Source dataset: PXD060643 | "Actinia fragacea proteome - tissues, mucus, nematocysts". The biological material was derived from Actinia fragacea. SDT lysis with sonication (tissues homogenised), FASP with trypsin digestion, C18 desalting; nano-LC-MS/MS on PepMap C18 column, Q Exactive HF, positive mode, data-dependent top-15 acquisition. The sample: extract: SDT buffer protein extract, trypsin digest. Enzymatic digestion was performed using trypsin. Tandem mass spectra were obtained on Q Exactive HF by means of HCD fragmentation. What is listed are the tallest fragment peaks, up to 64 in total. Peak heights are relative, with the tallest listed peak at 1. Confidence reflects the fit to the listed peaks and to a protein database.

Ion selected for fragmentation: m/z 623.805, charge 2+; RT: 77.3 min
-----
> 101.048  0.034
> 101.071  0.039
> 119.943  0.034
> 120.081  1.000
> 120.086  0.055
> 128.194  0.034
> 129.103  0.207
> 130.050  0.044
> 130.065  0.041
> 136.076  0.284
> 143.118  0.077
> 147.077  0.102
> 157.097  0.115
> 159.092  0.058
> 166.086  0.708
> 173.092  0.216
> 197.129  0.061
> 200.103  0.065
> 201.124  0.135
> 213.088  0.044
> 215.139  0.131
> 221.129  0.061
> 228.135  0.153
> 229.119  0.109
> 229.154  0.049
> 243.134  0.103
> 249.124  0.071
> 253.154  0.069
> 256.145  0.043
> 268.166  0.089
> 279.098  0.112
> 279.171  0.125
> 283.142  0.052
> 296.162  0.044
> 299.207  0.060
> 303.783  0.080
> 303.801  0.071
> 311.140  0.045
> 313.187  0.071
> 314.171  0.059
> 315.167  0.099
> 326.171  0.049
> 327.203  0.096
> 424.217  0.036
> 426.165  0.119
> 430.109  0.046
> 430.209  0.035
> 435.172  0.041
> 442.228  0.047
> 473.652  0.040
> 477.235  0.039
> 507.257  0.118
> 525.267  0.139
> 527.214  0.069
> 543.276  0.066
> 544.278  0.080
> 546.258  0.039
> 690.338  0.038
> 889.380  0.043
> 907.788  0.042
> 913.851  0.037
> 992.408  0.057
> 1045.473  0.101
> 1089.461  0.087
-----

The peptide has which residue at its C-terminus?
F, phenylalanine.

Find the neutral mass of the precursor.
That works out to 1245.595 Da: (m/z − 1.00728) × 2.

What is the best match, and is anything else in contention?
ELAQTFYDLF 0.99

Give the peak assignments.
120.081,immonium F
166.086,y1
136.076,immonium Y
525.267,b5-18
201.124,int DL-28
215.139,a2
279.171,y2
426.165,int FYD
279.098,int YD
229.119,int DL
243.134,b2
313.187,int LAQ
249.124,int TF
527.214,int TFYD
543.276,b5
200.103,int AQ
221.129,int TF-28
314.171,b3
283.142,int FY-28
442.228,b4
311.140,int FY
296.162,b3-18
101.071,immonium Q
690.338,b6
424.217,b4-18

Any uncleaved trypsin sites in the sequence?
No missed cleavages.

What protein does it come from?
chitinase (LOC116307000, A0A6P8J0J2, Actinia tenebrosa), residues 141 to 150.

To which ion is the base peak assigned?
m/z 120.081 corresponds to immonium F, i.e. the immonium ion of phenylalanine.